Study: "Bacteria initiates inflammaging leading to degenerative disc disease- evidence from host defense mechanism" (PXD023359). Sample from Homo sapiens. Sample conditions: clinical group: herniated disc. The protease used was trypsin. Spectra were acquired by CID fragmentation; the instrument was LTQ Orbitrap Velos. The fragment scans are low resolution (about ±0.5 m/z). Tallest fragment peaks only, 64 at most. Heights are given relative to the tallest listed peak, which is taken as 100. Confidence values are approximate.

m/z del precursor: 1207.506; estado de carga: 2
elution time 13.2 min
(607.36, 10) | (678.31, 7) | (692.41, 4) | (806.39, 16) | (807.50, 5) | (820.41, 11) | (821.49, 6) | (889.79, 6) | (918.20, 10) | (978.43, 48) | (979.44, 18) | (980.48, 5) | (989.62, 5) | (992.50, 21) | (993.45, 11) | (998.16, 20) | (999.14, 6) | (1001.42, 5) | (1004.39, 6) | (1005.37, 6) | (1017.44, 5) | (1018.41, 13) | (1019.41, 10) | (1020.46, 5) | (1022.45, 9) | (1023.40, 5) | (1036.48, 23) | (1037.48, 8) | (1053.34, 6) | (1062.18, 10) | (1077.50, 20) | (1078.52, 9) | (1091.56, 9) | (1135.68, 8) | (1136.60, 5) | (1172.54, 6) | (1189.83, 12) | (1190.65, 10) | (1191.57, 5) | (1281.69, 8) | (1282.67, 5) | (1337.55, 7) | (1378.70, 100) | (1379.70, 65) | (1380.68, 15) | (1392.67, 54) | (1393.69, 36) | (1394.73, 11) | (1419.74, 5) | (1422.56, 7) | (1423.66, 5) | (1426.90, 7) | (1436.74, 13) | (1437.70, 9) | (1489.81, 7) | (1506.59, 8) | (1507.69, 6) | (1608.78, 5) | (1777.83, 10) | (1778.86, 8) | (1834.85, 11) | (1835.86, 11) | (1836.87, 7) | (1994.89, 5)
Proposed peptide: GSFQC(+57.02)GPC(+71.04)QPGFVGDQASGC(+57.02)QR (confidence 0.75)
Neutral mass: 2412.997 Da
Annotation: y(13) at 1378.70, y(13) iso1 at 1379.70, y(9) at 978.43, b(9) at 1036.48, y(10) at 1077.50, y(18) 2+ at 998.16, y(9) iso1 at 979.44, y(7) at 806.39, b(13) at 1436.74, b(9)-H2O at 1018.41, y(17) iso1 at 1835.86, y(17) at 1834.85, y(5) at 607.36, y(19) 2+ at 1062.18, y(17) 2+ at 918.20, y(16) at 1777.83, b(13) iso1 at 1437.70, y(10) iso1 at 1078.52, b(9) iso1 at 1037.48, y(16) iso1 at 1778.86, y(12) at 1281.69, y(20) 2+ at 1135.68, b(12) at 1337.55, y(6) at 678.31, y(14)-NH3 at 1489.81, b(11)-H2O at 1172.54, y(18) at 1994.89, y(7) iso1 at 807.50, b(15) at 1608.78, y(12) iso1 at 1282.67, b(13)-NH3 at 1419.74